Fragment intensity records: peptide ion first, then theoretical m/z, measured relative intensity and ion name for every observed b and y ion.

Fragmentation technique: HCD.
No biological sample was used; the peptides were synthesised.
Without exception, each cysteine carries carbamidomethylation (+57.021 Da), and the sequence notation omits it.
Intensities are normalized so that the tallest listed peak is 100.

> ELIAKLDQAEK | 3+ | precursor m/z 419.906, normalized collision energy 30
147.1128 21 y1
243.1339 6 b2
276.1554 8 y2
347.1925 15 y3
416.2322 50 y7 2+
451.7507 100 y8 2+
475.2511 12 y4
508.2928 35 y9 2+
556.3033 3 b10 2+
564.8348 2 y10 2+
590.2780 36 y5
703.3621 91 y6
831.4570 21 y7
902.4942 16 y8

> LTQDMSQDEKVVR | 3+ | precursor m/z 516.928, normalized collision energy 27
175.1190 8 y1
215.1390 29 b2
274.1874 4 y2
315.7003 6 y5 2+
373.2138 2 y6 2+
373.2558 5 y3
437.2431 6 y7 2+
458.2245 2 b4
480.7591 25 y8 2+
501.3507 3 y4
546.2793 28 y9 2+
603.7928 74 y10 2+
630.3933 5 y5
667.8221 100 y11 2+
718.3459 72 y12 2+
745.4203 7 y6
873.4789 4 y7
960.5109 9 y8
1091.5514 4 y9
1206.5784 4 y10

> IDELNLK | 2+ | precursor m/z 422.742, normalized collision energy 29
147.1128 6 y1
229.1183 14 b2
260.1969 10 y2
358.1609 10 b3
374.2398 16 y3
487.3239 16 y4
585.2878 7 b5
616.3665 35 y5
731.3934 100 y6

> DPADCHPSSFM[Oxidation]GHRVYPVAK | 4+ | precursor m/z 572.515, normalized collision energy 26
147.1128 12 y1
213.0870 16 b2
218.1499 3 y2
284.1241 11 b3
399.1510 3 b4
531.2732 39 y14 3+
576.9595 3 y15 3+
630.3030 20 y16 3+
668.6453 36 y17 3+
692.3244 100 y18 3+
704.3637 9 y12 2+
724.6753 9 y19 3+
747.8798 3 y13 2+
796.4061 23 y14 2+
864.9355 3 y15 2+
1035.4514 3 b18 2+

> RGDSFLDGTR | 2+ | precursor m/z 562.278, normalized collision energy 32
175.1190 20 y1
214.1299 2 b2
276.1666 1 y2
329.1568 25 b3
333.1881 100 y3
338.6743 1 b6 2+
396.1878 1 b7 2+
416.1888 2 b4
424.6985 1 b8 2+
475.2223 1 b9 2+
561.2991 2 y5
563.2573 7 b5
676.3413 8 b6
708.3675 2 y6
791.3682 62 b7
795.3995 17 y7
848.3897 5 b8
910.4265 2 y8
949.4374 4 b9
967.4479 10 y9

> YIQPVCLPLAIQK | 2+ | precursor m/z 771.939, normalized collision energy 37
147.1128 10 y1
275.1714 22 y2
277.1547 35 b2
388.2554 19 y3
405.2133 11 b3
459.2926 26 y4
569.8363 1 y10 2+
572.3766 5 y5
669.4294 100 y6
782.5134 16 y7
942.5441 21 y8
1041.6125 7 y9
1138.6653 40 y10

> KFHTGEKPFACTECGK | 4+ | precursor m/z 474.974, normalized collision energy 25
147.1128 12 y1
204.1343 10 y2
207.1184 7 b3 2+
257.6423 5 b4 2+
276.1707 4 b2
297.6312 13 y5 2+
358.1907 4 b9 3+
364.1649 40 y3
377.6465 28 y6 2+
381.8697 25 b10 3+
413.1651 5 y7 2+
413.2296 24 b3
435.2133 23 b11 3+
493.2075 46 y4
495.5551 17 y13 3+
535.2257 15 y9 2+
536.7823 7 b9 2+
572.3009 23 b10 2+
584.2607 20 b15 3+
590.2642 35 y15 3+
594.2552 100 y5
599.2732 21 y10 2+
652.3162 9 b11 2+
663.7945 13 y11 2+
692.3052 32 y12 2+
702.8401 5 b12 2+
742.8290 10 y13 2+
754.2858 34 y6
767.3614 5 b13 2+
825.3229 10 y7
1069.4441 6 y9